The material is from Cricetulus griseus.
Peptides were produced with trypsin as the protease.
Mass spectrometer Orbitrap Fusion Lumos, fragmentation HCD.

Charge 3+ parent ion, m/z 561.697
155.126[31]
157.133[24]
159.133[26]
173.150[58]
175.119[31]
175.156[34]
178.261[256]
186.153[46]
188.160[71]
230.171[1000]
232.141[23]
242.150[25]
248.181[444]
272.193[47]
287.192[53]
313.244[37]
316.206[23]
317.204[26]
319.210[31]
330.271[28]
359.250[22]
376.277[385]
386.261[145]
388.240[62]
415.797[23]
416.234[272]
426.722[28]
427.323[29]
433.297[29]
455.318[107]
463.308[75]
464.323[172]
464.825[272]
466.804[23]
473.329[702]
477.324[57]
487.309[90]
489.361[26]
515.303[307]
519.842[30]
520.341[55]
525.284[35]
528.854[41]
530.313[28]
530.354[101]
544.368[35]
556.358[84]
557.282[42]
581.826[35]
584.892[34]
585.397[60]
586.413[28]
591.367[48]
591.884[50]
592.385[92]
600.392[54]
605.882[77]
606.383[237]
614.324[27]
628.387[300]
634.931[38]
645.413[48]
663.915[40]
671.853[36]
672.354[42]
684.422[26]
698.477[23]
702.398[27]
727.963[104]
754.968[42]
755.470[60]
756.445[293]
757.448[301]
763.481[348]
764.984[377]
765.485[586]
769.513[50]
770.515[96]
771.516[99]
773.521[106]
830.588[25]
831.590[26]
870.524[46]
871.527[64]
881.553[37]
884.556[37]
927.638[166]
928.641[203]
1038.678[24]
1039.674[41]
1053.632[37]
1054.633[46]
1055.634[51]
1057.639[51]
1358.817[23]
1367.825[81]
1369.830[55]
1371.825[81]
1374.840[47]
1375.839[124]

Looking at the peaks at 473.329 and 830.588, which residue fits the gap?
Measured gap 357.259 versus residue mass 357.258: a match to lysine (K) with a TMT 6/10/11-plex tag.

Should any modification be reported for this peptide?
Yep: a TMT 6/10/11-plex tag on the N-terminus, a TMT 6/10/11-plex tag on K7 and a TMT 6/10/11-plex tag on K9.

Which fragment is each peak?
230.171 cleaved tag; 473.329 y2; 376.277 y1; 515.303 b3; 628.387 b4; 756.445 b5; 416.234 b2; 464.323 y4++; 927.638 y4; 455.318 y2-H2O; 487.309 a3; 605.882 b7++; 388.240 a2; 600.392 a4; 287.192 b1; 584.892 y6++; 519.842 y5-NH3++; 831.590 y3 isotope; 830.588 y3; 1038.678 y5-NH3; 415.797 y3++; 359.250 y1-NH3

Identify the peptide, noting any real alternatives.
[+229.1629]-GEVLQPK[+229.1629]PK[+229.1629]
Chance of being right: 99%

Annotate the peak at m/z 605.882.
That peak, m/z 605.882, is b7++: the first 7 residues (GEVLQPK), charge 2+.

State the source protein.
Catechol O-methyltransferase domain-containing protein 1 (Comtd1, G3GWR3), residues 217 to 225.

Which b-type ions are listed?
b1, b2, b3, b4, b5 and b7.